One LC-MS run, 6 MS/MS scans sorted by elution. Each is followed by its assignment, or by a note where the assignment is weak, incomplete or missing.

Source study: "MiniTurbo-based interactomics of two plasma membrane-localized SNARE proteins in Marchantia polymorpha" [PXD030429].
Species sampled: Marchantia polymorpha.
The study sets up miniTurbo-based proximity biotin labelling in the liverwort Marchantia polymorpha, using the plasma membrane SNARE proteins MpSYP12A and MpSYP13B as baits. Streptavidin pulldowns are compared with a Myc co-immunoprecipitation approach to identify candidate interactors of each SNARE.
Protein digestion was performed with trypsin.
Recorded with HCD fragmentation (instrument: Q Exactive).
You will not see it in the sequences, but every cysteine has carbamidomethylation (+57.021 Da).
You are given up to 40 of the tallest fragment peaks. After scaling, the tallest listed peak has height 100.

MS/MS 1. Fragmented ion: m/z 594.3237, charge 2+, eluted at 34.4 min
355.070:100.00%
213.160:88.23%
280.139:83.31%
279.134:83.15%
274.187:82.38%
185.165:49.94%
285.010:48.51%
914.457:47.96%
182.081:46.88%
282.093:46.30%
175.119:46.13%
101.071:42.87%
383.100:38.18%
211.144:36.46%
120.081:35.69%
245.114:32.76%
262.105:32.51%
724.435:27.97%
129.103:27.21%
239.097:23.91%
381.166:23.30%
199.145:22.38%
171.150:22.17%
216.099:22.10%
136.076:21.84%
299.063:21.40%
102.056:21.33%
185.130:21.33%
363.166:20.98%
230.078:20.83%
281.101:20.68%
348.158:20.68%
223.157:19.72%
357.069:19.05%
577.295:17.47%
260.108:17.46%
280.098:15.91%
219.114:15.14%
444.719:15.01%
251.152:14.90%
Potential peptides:
* GLLREESEVR: low
Identified fragments:
355.070:100.00% <unknown>
213.160:88.23% <unknown>
280.139:83.31% <unknown>
279.134:83.15% <unknown>
274.187:82.38% <y2>
185.165:49.94% <unknown>
285.010:48.51% <unknown>
914.457:47.96% <b8>
182.081:46.88% <unknown>
282.093:46.30% <unknown>
175.119:46.13% <y1>
101.071:42.87% <unknown>
383.100:38.18% <unknown>
211.144:36.46% <unknown>
120.081:35.69% <unknown>
245.114:32.76% <unknown>
262.105:32.51% <unknown>
724.435:27.97% <unknown>
129.103:27.21% <unknown>
239.097:23.91% <unknown>
381.166:23.30% <unknown>
199.145:22.38% <unknown>
171.150:22.17% <unknown>
216.099:22.10% <unknown>
136.076:21.84% <unknown>
299.063:21.40% <unknown>
102.056:21.33% <immonium E>
185.130:21.33% <unknown>
363.166:20.98% <unknown>
230.078:20.83% <unknown>
281.101:20.68% <unknown>
348.158:20.68% <unknown>
223.157:19.72% <unknown>
357.069:19.05% <unknown>
577.295:17.47% <unknown>
260.108:17.46% <unknown>
280.098:15.91% <unknown>
219.114:15.14% <unknown>
444.719:15.01% <unknown>
251.152:14.90% <unknown>

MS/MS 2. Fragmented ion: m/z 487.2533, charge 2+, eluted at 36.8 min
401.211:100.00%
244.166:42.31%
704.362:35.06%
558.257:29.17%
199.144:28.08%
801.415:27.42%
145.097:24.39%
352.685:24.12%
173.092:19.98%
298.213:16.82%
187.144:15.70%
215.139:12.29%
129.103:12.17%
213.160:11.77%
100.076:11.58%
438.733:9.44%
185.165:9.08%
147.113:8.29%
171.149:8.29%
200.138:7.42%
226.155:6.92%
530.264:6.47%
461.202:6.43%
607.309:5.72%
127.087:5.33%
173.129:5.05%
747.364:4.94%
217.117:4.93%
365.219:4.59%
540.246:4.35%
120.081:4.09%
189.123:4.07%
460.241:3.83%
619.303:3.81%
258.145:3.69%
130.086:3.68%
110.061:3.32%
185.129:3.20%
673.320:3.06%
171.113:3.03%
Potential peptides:
* ATPPFSEPK: very high
Identified fragments:
401.211:100.00% <y7++>
244.166:42.31% <y2>
704.362:35.06% <y6>
558.257:29.17% <internal PPFSE>
199.144:28.08% <unknown>
801.415:27.42% <y7>
145.097:24.39% <a2>
352.685:24.12% <y6++>
173.092:19.98% <b2>
298.213:16.82% <unknown>
187.144:15.70% <unknown>
215.139:12.29% <unknown>
129.103:12.17% <y1-H2O>
213.160:11.77% <unknown>
100.076:11.58% <unknown>
438.733:9.44% <unknown>
185.165:9.08% <unknown>
147.113:8.29% <y1>
171.149:8.29% <unknown>
200.138:7.42% <unknown>
226.155:6.92% <y2-H2O>
530.264:6.47% <unknown>
461.202:6.43% <internal PFSE>
607.309:5.72% <y5>
127.087:5.33% <unknown>
173.129:5.05% <unknown>
747.364:4.94% <unknown>
217.117:4.93% <unknown>
365.219:4.59% <unknown>
540.246:4.35% <unknown>
120.081:4.09% <immonium F>
189.123:4.07% <unknown>
460.241:3.83% <y4>
619.303:3.81% <unknown>
258.145:3.69% <unknown>
130.086:3.68% <y1-NH3>
110.061:3.32% <unknown>
185.129:3.20% <unknown>
673.320:3.06% <unknown>
171.113:3.03% <unknown>

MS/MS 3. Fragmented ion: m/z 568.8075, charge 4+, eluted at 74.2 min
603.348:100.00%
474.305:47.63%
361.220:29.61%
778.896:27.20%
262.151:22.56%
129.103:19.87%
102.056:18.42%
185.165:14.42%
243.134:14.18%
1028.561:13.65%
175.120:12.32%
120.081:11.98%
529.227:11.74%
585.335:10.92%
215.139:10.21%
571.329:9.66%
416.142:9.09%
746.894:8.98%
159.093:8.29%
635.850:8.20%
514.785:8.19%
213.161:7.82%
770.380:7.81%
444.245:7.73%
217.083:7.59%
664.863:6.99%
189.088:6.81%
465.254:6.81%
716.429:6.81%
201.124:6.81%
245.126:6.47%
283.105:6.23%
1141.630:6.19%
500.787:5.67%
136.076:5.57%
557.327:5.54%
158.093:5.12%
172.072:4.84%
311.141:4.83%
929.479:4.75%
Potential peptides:
* SEKVKDELVLEGNDIELVSR: very high
Identified fragments:
603.348:100.00% <y5>
474.305:47.63% <y4>
361.220:29.61% <y3>
778.896:27.20% <b14++>
262.151:22.56% <y2>
129.103:19.87% <unknown>
102.056:18.42% <immonium E>
185.165:14.42% <internal LV-CO>
243.134:14.18% <internal EL>
1028.561:13.65% <b9>
175.120:12.32% <y1>
120.081:11.98% <unknown>
529.227:11.74% <unknown>
585.335:10.92% <y5-H2O>
215.139:10.21% <internal EL-CO>
571.329:9.66% <b10++>
416.142:9.09% <internal EGND>
746.894:8.98% <unknown>
159.093:8.29% <unknown>
635.850:8.20% <b11++>
514.785:8.19% <b9++>
213.161:7.82% <internal LV>
770.380:7.81% <b14-NH3++>
444.245:7.73% <b4>
217.083:7.59% <b2>
664.863:6.99% <unknown>
189.088:6.81% <a2>
465.254:6.81% <b8++>
716.429:6.81% <y6>
201.124:6.81% <unknown>
245.126:6.47% <y2-NH3>
283.105:6.23% <unknown>
1141.630:6.19% <unknown>
500.787:5.67% <unknown>
136.076:5.57% <unknown>
557.327:5.54% <unknown>
158.093:5.12% <y1-NH3>
172.072:4.84% <internal GN>
311.141:4.83% <unknown>
929.479:4.75% <unknown>

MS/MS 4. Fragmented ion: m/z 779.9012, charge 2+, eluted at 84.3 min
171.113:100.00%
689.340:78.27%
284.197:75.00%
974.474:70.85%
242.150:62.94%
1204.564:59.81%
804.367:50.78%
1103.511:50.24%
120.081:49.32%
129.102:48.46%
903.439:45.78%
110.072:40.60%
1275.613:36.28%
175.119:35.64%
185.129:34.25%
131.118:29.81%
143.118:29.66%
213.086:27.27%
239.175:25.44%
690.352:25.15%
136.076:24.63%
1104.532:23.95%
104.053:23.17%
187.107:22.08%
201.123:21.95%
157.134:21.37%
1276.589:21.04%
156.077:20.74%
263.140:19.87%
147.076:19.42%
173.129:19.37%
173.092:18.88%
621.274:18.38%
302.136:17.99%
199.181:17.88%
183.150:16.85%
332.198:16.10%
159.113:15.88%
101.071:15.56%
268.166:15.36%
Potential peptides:
* VALATEAVDGFYFR: very high
Identified fragments:
171.113:100.00% <b2>
689.340:78.27% <y5>
284.197:75.00% <b3>
974.474:70.85% <y8>
242.150:62.94% <unknown>
1204.564:59.81% <y10>
804.367:50.78% <y6>
1103.511:50.24% <y9>
120.081:49.32% <immonium F>
129.102:48.46% <unknown>
903.439:45.78% <y7>
110.072:40.60% <unknown>
1275.613:36.28% <unknown>
175.119:35.64% <y1>
185.129:34.25% <internal AL>
131.118:29.81% <unknown>
143.118:29.66% <a2>
213.086:27.27% <unknown>
239.175:25.44% <unknown>
690.352:25.15% <unknown>
136.076:24.63% <immonium Y>
1104.532:23.95% <unknown>
104.053:23.17% <unknown>
187.107:22.08% <unknown>
201.123:21.95% <unknown>
157.134:21.37% <internal AL-CO>
1276.589:21.04% <unknown>
156.077:20.74% <unknown>
263.140:19.87% <unknown>
147.076:19.42% <unknown>
173.129:19.37% <unknown>
173.092:18.88% <internal AT>
621.274:18.38% <unknown>
302.136:17.99% <internal ATE>
199.181:17.88% <unknown>
183.150:16.85% <unknown>
332.198:16.10% <unknown>
159.113:15.88% <unknown>
101.071:15.56% <unknown>
268.166:15.36% <unknown>

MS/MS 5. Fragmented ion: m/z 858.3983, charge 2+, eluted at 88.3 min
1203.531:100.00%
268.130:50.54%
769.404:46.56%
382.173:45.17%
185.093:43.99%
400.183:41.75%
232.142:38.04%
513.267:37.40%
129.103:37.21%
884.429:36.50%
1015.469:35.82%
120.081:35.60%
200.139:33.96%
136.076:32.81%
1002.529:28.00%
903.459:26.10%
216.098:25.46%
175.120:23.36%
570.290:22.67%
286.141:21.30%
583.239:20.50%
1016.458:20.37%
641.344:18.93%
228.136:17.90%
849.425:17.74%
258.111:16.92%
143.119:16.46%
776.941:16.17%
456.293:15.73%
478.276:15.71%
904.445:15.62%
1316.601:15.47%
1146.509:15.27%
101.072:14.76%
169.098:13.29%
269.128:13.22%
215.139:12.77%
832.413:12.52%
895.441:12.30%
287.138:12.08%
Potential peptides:
* [Acetyl]-AATNIGMMDGAYFVGR: very high
Identified fragments:
1203.531:100.00% <y11>
268.130:50.54% <b3-H2O>
769.404:46.56% <y7>
382.173:45.17% <b4-H2O>
185.093:43.99% <b2>
400.183:41.75% <b4>
232.142:38.04% <y2>
513.267:37.40% <b5>
129.103:37.21% <unknown>
884.429:36.50% <y8>
1015.469:35.82% <y9>
120.081:35.60% <immonium F>
200.139:33.96% <internal NI-CO>
136.076:32.81% <immonium Y>
1002.529:28.00% <unknown>
903.459:26.10% <unknown>
216.098:25.46% <internal TN>
175.120:23.36% <y1>
570.290:22.67% <b6>
286.141:21.30% <b3>
583.239:20.50% <unknown>
1016.458:20.37% <unknown>
641.344:18.93% <y5>
228.136:17.90% <internal NI>
849.425:17.74% <unknown>
258.111:16.92% <unknown>
143.119:16.46% <unknown>
776.941:16.17% <unknown>
456.293:15.73% <unknown>
478.276:15.71% <y4>
904.445:15.62% <unknown>
1316.601:15.47% <y12>
1146.509:15.27% <y10>
101.072:14.76% <unknown>
169.098:13.29% <unknown>
269.128:13.22% <internal ATN-H2O>
215.139:12.77% <unknown>
832.413:12.52% <unknown>
895.441:12.30% <unknown>
287.138:12.08% <internal ATN>

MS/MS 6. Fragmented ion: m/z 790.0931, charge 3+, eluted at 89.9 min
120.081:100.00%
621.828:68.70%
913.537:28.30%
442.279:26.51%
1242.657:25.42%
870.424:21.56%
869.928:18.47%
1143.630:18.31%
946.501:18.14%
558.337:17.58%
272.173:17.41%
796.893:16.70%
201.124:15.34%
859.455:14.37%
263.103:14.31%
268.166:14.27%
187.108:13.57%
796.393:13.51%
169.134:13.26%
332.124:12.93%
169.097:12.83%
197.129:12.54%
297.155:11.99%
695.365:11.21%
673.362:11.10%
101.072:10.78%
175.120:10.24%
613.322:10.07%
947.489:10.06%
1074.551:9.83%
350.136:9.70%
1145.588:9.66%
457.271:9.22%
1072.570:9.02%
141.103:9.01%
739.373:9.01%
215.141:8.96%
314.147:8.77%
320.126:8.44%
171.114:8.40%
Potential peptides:
* EQSSSAVVAPVAVTEPVQELLSK: low
Identified fragments:
120.081:100.00% <unknown>
621.828:68.70% <unknown>
913.537:28.30% <y8>
442.279:26.51% <unknown>
1242.657:25.42% <unknown>
870.424:21.56% <unknown>
869.928:18.47% <unknown>
1143.630:18.31% <y10>
946.501:18.14% <unknown>
558.337:17.58% <unknown>
272.173:17.41% <unknown>
796.893:16.70% <unknown>
201.124:15.34% <unknown>
859.455:14.37% <unknown>
263.103:14.31% <unknown>
268.166:14.27% <unknown>
187.108:13.57% <unknown>
796.393:13.51% <unknown>
169.134:13.26% <unknown>
332.124:12.93% <unknown>
169.097:12.83% <unknown>
197.129:12.54% <unknown>
297.155:11.99% <unknown>
695.365:11.21% <unknown>
673.362:11.10% <unknown>
101.072:10.78% <immonium Q>
175.120:10.24% <unknown>
613.322:10.07% <unknown>
947.489:10.06% <unknown>
1074.551:9.83% <unknown>
350.136:9.70% <unknown>
1145.588:9.66% <unknown>
457.271:9.22% <y8++>
1072.570:9.02% <unknown>
141.103:9.01% <unknown>
739.373:9.01% <unknown>
215.141:8.96% <unknown>
314.147:8.77% <unknown>
320.126:8.44% <unknown>
171.114:8.40% <unknown>